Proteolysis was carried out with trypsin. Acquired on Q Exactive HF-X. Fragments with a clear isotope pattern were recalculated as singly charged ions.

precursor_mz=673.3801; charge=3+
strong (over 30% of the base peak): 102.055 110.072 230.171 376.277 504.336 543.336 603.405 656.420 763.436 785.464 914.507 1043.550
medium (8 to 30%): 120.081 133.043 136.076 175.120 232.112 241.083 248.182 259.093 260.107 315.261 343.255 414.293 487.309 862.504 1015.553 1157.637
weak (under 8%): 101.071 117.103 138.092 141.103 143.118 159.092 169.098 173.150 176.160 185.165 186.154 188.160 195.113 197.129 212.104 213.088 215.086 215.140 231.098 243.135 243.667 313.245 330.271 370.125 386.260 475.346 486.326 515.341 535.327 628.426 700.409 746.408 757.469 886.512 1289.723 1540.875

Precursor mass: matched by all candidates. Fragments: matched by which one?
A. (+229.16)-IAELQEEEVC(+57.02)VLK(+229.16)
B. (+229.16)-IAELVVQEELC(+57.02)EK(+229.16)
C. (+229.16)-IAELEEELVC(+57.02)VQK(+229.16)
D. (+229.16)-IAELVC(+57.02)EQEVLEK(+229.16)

Candidate C. Matched b and y ions by option: 5 for A, 5 for B, 12 for C and 5 for D.

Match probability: 99%
Ion assignments:
m/z 101.071: Imm-Q
m/z 102.055: Imm-E
m/z 133.043: Imm-C(cam)
m/z 215.140: internal-EL-CO
m/z 230.171: intact tag
m/z 231.098: internal-EE-CO
m/z 232.112: internal-VC(+57.02)-CO
m/z 241.083: internal-EE-H2O
m/z 243.135: internal-EL
m/z 259.093: internal-EE
m/z 260.107: internal-VC(+57.02)
m/z 315.261: a1
m/z 343.255: b1
m/z 376.277: y1
m/z 414.293: b2
m/z 486.326: y2-H2O
m/z 487.309: y2-NH3
m/z 504.336: y2
m/z 515.341: a3
m/z 543.336: b3
m/z 603.405: y3
m/z 628.426: a4
m/z 656.420: b4
m/z 746.408: y4-NH3
m/z 757.469: a5
m/z 763.436: y4
m/z 785.464: b5
m/z 862.504: y5
m/z 886.512: a6
m/z 914.507: b6
m/z 1015.553: a7
m/z 1043.550: b7